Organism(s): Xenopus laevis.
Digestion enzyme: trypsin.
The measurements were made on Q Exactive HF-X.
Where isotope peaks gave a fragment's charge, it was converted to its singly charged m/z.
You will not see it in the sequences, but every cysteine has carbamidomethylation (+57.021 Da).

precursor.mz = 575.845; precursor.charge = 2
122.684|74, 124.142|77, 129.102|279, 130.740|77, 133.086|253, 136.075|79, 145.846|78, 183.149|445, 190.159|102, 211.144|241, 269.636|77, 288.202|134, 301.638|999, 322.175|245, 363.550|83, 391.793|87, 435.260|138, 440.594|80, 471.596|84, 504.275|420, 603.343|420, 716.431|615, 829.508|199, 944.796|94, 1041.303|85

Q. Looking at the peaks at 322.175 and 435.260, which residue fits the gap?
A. A difference of 113.085 is observed; it matches leucine or isoleucine (L/I), residue mass 113.084.

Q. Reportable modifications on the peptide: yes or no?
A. Yes. Mods: cyclisation to pyroglutamate on the N-terminus.

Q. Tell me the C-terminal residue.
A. R, arginine.

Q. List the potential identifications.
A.
1) [Gln->pyro-Glu]-QIPLLVSELR (confidence 99%)

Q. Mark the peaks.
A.
288.202	y2
504.275	y4
603.343	y5
716.431	y6
829.508	y7
322.175	b3
435.260	b4

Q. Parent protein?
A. Extracellular matrix protein 1 (LOC108699341, A0A1L8FBY0), residues 374 to 383; number of other genes with the same peptide: 1.

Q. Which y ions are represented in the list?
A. y2, y4, y5, y6 and y7.

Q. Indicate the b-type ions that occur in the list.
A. b3 and b4.